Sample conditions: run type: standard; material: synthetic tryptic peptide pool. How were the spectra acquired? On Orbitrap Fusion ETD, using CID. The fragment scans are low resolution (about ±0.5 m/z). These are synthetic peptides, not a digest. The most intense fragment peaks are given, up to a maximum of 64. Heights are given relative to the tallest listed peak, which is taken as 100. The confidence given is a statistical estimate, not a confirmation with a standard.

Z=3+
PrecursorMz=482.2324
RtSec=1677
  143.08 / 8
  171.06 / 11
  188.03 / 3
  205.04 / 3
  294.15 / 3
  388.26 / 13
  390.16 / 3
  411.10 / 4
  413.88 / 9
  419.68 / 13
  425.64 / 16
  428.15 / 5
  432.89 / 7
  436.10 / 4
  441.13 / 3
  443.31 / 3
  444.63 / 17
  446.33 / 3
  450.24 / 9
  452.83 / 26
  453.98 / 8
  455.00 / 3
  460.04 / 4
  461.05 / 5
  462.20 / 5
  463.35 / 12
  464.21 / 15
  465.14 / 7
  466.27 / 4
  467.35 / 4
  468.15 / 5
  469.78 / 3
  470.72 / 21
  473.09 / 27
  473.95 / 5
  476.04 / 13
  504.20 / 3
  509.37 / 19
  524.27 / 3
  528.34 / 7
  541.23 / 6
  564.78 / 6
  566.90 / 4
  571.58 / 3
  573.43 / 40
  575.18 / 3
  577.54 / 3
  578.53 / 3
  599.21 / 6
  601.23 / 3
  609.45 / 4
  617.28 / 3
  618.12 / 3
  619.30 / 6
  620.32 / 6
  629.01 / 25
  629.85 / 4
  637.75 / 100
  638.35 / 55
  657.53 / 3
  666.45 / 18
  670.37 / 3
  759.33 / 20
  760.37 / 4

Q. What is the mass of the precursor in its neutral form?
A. The calculation (m/z − 1.00728) × 3 returns 1443.675 Da.

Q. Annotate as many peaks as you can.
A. y3 at 390.16, y4 at 504.20, y5 at 619.30, y6++ at 388.26, y7++ at 452.83, y8++ at 509.37, y9++ at 573.43, y10++ at 637.75, y10+++ at 425.64, b2 at 171.06, b4 at 428.15, b5 at 541.23, b6 at 670.37, b7++ at 413.88, y10-H2O++ at 629.01

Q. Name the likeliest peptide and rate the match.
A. GLEQIERDNSFH [99%]

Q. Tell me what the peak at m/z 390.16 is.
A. Peak at m/z 390.16, assigned y3: the last 3 residues (SFH), charge 1+.

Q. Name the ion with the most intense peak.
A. Assignment for m/z 637.75: y10++, i.e. the last 10 residues (EQIERDNSFH), charge 2+.